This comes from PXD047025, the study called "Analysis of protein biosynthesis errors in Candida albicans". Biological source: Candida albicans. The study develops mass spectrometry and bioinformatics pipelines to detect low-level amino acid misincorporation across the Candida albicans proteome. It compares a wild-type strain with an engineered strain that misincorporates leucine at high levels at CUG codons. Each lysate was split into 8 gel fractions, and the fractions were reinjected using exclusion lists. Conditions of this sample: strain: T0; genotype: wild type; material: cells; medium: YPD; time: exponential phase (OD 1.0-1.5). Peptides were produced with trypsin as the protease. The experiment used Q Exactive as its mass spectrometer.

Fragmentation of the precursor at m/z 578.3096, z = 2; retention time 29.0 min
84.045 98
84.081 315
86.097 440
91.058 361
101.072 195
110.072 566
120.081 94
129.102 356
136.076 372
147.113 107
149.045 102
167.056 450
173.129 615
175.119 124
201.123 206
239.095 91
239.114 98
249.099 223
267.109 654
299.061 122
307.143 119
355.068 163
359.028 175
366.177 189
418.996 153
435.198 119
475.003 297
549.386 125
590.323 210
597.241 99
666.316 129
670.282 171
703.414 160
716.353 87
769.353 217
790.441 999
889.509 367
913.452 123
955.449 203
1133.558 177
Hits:
- [Acetyl]-SHVSIVTGASR - 0.99
Modifications: acetylation on the N-terminus; Monoisotopic mass: 1154.6044 Da; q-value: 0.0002; Protein's organism: Candida albicans
What each peak is: 790.441 [y8]; 267.109 [b2]; 173.129 [internal-SI-CO]; 110.072 [imm. H]; 86.097 [imm. L/I]; 889.509 [y9]; 249.099 [b2-H2O]; 590.323 [y6]; 201.123 [internal-SI]; 366.177 [b3]; 703.414 [y7]; 175.119 [y1]; 435.198 [b4-H2O]; 239.114 [a2]